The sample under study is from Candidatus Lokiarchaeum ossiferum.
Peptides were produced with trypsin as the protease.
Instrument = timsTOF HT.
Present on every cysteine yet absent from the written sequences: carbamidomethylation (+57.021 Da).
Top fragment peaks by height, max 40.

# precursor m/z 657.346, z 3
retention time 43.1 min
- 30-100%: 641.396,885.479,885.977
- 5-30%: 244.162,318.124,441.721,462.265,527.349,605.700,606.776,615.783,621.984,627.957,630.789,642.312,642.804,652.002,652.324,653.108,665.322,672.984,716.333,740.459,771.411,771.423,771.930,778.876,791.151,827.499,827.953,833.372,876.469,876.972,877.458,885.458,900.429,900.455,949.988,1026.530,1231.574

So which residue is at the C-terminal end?
K, lysine.

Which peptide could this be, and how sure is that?
AEDISRLDENSVNLGIPK (0.99)

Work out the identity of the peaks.
244.162 = y2; 441.721 = b8-H2O²⁺; 462.265 = y9-H2O²⁺; 527.349 = y5; 606.776 = b11-H2O²⁺; 615.783 = b11²⁺; 641.396 = y6; 665.322 = b12²⁺; 740.459 = y7; 771.423 = y14²⁺; 771.930 = y14²⁺ isotope; 778.876 = b14²⁺; 827.499 = y8; 827.953 = y15²⁺; 876.469 = y16-H2O²⁺; 876.972 = y16-NH3²⁺; 885.479 = y16²⁺; 900.455 = b8; 949.988 = y17²⁺

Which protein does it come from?
Bifunctional NAD(P)H-hydrate repair enzyme (nnrE, A0ABY6HX01), residues 11 to 28.